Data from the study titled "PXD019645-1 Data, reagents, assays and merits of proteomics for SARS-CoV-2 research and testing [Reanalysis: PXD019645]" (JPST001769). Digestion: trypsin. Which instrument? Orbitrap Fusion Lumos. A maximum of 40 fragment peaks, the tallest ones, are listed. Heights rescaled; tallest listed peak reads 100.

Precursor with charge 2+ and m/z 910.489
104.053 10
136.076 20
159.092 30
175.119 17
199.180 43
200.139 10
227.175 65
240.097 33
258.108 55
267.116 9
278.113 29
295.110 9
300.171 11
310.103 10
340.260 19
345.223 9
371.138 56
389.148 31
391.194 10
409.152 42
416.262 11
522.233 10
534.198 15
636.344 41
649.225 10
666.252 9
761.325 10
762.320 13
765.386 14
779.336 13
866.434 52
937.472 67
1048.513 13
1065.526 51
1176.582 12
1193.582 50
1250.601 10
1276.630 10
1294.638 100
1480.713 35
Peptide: LLLWTQQATEGYAGIR (confident)
Chemical formula: C83H130N22O24
Calculated monoisotopic mass: 1818.9628 Da
Bond coverage: 12 of 15
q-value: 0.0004
Assignments: 1294.638 y12, 937.472 y9, 227.175 b2, 866.434 y8, 1065.526 y10, 1193.582 y11, 199.180 a2, 636.344 y6, 1480.713 y13, 159.092 imm. W, 136.076 imm. Y, 340.260 b3, 175.119 y1, 765.386 y7, 1048.513 y10-NH3, 416.262 y4, 300.171 int LW, 1276.630 y12-H2O, 345.223 y3